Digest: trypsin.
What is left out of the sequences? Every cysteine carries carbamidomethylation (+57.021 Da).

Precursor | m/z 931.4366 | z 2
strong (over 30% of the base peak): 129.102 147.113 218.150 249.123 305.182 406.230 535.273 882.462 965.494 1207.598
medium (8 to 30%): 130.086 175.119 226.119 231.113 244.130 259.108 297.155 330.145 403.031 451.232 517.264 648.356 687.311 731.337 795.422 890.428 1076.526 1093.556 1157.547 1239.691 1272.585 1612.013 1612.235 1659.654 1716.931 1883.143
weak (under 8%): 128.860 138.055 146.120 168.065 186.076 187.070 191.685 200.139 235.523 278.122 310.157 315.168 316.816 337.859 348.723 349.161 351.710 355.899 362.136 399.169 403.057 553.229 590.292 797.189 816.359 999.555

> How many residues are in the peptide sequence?
16 residues long.

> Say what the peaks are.
147.113	y1 +K
218.150	y2 +A
305.182	y3 +S
406.230	y4 +T
535.273	y5 +E
648.356	y6 +I
795.422	y7 +F
882.462	y8 +S
1157.547	y10 +QM[Oxidation]
129.102	y1-H2O
130.086	y1-NH3
200.139	y2-H2O
517.264	y5-H2O
965.494	y9-CH4SO
1093.556	y10-CH4SO
1207.598	y11-CH4SO
259.108	b2-H2O
330.145	b3-H2O
687.311	b6-H2O
816.359	b7-NH3
249.123	a2
187.070	AD internal
244.130	DK internal
315.168	ADK internal

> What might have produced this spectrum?
EFADKNQM[Oxidation]SFIETSAK
Est. probability: 0.99

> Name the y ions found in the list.
y1, y2, y3, y4, y5, y6, y7, y8 and y10.